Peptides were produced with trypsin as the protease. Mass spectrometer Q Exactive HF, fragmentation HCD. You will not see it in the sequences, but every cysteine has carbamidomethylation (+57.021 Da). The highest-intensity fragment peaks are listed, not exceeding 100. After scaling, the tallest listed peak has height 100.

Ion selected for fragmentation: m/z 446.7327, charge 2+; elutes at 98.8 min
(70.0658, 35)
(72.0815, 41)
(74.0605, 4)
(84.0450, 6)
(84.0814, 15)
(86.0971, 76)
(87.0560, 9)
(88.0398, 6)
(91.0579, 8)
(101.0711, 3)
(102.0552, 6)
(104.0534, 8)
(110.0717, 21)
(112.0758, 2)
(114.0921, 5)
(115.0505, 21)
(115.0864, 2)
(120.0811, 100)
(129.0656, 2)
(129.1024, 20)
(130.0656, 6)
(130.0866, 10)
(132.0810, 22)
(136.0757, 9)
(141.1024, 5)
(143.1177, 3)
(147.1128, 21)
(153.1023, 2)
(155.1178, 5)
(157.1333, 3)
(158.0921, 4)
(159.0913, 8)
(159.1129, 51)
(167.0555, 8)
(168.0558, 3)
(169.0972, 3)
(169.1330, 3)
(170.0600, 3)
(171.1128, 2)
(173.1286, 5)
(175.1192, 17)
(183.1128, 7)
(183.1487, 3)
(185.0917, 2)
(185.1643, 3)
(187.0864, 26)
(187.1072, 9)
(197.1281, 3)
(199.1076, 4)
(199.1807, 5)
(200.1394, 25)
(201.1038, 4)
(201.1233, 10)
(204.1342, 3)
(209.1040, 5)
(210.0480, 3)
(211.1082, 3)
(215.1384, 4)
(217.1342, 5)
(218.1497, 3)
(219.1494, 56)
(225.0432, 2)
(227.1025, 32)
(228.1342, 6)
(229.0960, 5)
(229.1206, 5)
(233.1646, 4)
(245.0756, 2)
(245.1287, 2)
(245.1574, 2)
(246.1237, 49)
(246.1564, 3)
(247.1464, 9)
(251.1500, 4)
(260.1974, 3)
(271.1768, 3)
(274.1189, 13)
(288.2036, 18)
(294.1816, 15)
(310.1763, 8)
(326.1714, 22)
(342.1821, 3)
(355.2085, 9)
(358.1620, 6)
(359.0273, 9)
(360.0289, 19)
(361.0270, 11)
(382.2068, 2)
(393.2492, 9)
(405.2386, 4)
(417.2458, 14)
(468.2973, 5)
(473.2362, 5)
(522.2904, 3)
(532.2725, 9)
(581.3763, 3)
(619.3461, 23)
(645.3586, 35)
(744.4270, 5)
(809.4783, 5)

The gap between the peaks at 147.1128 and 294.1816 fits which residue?
For a gap of 147.0688, the match is phenylalanine (F), with residue mass 147.0684.

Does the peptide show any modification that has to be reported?
The answer is no.

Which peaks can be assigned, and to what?
147.1128 [y(1) +K], 294.1816 [y(2) +F], 393.2492 [y(3) +V], 522.2904 [y(4) +E], 619.3461 [y(5) +P], 310.1763 [y(5)²⁺], 274.1189 [b(2) +SW], 129.1024 [y(1)-H2O], 130.0866 [y(1)-NH3], 246.1237 [a(2)], 326.1714 [int PEV], 473.2362 [int PEVF], 70.0658 [immonium P], 72.0815 [immonium V], 84.0450 [immonium E-H2O], 84.0814 [immonium K-NH3], 102.0552 [immonium E], 120.0811 [immonium F], 159.0913 [immonium W]

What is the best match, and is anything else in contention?
SWPEVFK, probability 0.95

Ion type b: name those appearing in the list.
b2.

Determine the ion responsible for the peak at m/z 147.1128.
The signal at m/z 147.1128 is annotated y(1): the last residue (K), charge 1+.